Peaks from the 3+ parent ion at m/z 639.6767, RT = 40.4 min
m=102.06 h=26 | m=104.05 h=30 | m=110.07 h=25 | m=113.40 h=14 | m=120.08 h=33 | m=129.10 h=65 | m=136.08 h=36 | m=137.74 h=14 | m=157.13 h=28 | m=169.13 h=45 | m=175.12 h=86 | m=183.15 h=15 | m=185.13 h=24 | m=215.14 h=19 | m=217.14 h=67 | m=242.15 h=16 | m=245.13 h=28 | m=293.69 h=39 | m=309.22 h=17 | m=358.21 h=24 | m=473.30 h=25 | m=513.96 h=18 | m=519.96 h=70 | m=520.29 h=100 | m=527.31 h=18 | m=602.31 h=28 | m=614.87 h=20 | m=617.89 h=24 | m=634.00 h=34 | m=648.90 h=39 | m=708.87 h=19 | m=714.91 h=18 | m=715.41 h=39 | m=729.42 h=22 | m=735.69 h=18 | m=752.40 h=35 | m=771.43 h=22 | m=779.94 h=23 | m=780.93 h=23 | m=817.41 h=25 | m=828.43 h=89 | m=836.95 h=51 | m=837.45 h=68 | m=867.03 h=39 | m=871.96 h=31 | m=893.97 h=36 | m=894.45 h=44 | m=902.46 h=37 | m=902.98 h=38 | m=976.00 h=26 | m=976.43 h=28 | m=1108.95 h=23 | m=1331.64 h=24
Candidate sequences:
  LMDEAERMILELAARR, probability 0.99
PTMs: none
Formula: C80H141N25O25S2
Monoisotopic mass: 1915.9972 Da
Cleavages seen: 10 of 15
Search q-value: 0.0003
Precursor neutral mass: 1916.008 Da
Marked peaks:
m=102.06 h=26 immonium E | m=104.05 h=30 immonium M | m=110.07 h=25 ? | m=113.40 h=14 ? | m=120.08 h=33 ? | m=129.10 h=65 ? | m=136.08 h=36 ? | m=137.74 h=14 ? | m=157.13 h=28 ? | m=169.13 h=45 ? | m=175.12 h=86 y1 | m=183.15 h=15 ? | m=185.13 h=24 ? | m=215.14 h=19 ? | m=217.14 h=67 a2 | m=242.15 h=16 ? | m=245.13 h=28 b2 | m=293.69 h=39 y5^2+ | m=309.22 h=17 ? | m=358.21 h=24 y6^2+ | m=473.30 h=25 y4 | m=513.96 h=18 ? | m=519.96 h=70 y13^3+ | m=520.29 h=100 y13^3+ iso1 | m=527.31 h=18 ? | m=602.31 h=28 ? | m=614.87 h=20 y10^2+ | m=617.89 h=24 ? | m=634.00 h=34 parent-NH3^3+ | m=648.90 h=39 ? | m=708.87 h=19 ? | m=714.91 h=18 y12^2+ | m=715.41 h=39 y6 | m=729.42 h=22 ? | m=735.69 h=18 ? | m=752.40 h=35 ? | m=771.43 h=22 ? | m=779.94 h=23 ? | m=780.93 h=23 ? | m=817.41 h=25 ? | m=828.43 h=89 y14-NH3^2+ | m=836.95 h=51 y14^2+ | m=837.45 h=68 y14^2+ iso1 | m=867.03 h=39 ? | m=871.96 h=31 b15^2+ | m=893.97 h=36 y15-NH3^2+ | m=894.45 h=44 ? | m=902.46 h=37 y15^2+ | m=902.98 h=38 ? | m=976.00 h=26 ? | m=976.43 h=28 b8 | m=1108.95 h=23 ? | m=1331.64 h=24 b11

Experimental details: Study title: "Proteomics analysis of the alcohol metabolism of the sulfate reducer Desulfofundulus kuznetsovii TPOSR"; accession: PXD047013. Sample organism: Desulfofundulus sp. TPOSR. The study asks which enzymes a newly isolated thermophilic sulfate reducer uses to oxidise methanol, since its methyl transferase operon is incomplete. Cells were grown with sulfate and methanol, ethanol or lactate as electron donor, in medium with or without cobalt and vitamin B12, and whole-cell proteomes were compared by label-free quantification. Sample details: strain: TPOSR (DSM 110707); genome: GCF_011393055.1; material: cells; treatment: lactate (20 mM) as electron donor; time: mid-exponential phase. The peptides result from digestion with trypsin. The peptide ions were fragmented by HCD; the mass spectrometer was Orbitrap Exploris 480.